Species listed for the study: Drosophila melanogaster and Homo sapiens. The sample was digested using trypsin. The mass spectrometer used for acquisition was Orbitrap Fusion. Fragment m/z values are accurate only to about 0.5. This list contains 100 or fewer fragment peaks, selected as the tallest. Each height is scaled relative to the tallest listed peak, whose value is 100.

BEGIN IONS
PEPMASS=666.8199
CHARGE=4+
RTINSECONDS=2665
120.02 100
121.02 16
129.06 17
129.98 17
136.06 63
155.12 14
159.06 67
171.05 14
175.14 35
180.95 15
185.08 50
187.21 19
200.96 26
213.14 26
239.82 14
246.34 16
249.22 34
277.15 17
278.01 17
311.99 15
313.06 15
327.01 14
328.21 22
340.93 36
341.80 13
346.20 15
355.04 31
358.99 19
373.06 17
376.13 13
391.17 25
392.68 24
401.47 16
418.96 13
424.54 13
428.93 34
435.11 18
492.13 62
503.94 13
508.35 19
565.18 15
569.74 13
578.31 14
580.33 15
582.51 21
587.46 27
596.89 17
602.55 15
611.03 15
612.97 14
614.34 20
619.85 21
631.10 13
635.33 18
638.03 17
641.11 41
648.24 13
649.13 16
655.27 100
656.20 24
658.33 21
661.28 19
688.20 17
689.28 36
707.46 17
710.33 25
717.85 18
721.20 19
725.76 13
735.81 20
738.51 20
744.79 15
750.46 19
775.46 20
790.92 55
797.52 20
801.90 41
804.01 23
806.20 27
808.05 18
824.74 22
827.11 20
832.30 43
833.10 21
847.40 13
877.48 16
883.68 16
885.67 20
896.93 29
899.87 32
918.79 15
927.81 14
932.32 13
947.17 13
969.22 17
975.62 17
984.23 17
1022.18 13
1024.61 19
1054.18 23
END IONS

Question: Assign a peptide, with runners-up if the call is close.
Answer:
- VLYIDIDVHHGDGVEEAFYTTDR (very high, 99%)

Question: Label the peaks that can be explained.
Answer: immonium F (120.02), y5+ (655.27), immonium Y (136.06), y4+ (492.13), a2+ (185.08), b15++ or b7+ (832.30), b12++ (689.28), y1+ (175.14), b2+ (213.14), y3+ (391.17), y5+ isotope (656.20), b13++ (717.85), b3+ (376.13)

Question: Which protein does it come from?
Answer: Histone deacetylase HDAC1 (HDAC1, Q94517, Drosophila melanogaster), residues 168 to 190; number of other genes with the same peptide: 1.

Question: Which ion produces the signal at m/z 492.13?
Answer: m/z 492.13 is y4+: the last 4 residues (TTDR), charge 1+.